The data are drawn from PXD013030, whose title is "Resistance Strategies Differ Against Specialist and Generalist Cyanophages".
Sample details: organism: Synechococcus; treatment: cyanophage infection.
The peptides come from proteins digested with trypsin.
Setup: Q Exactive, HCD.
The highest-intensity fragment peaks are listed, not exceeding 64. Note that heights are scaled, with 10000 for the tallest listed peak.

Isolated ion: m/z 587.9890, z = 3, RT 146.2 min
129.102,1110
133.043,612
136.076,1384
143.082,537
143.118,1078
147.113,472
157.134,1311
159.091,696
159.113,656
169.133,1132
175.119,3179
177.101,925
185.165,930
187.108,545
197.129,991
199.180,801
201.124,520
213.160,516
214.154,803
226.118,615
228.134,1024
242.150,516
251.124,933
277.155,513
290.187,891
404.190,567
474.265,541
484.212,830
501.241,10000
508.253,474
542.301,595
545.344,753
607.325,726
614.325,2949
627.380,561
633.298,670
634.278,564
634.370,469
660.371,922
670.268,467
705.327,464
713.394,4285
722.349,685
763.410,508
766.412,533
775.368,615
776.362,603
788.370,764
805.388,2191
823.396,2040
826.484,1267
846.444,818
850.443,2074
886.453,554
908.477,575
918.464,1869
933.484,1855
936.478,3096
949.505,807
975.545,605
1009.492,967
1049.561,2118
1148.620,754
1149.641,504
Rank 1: [Carbamidomethyl]-LAEHVDTLIVIPNDR (tentative, 55%) or LAEH[Carbamidomethyl]VDTLIVIPNDR (speculative, 10%)
Too few site-determining ions to place the modification firmly.
Observed mass: 1760.945 Da
Matched peaks (best match): 175.12 y1+, 404.19 y3+, 501.24 y4+, 251.12 y4++, 614.33 y5+, 713.39 y6+, 826.48 y7+, 242.15 b2+, 508.25 b4+, 607.33 b5+, 722.35 b6+, 823.40 b7+, 936.48 b8+, 1049.56 b9+, 484.21 y4-NH3+, 805.39 b7-H2O+, 918.46 b8-H2O+, 143.12 a1+, 214.15 a2+, 185.17 int. IV-CO, 213.16 int. IV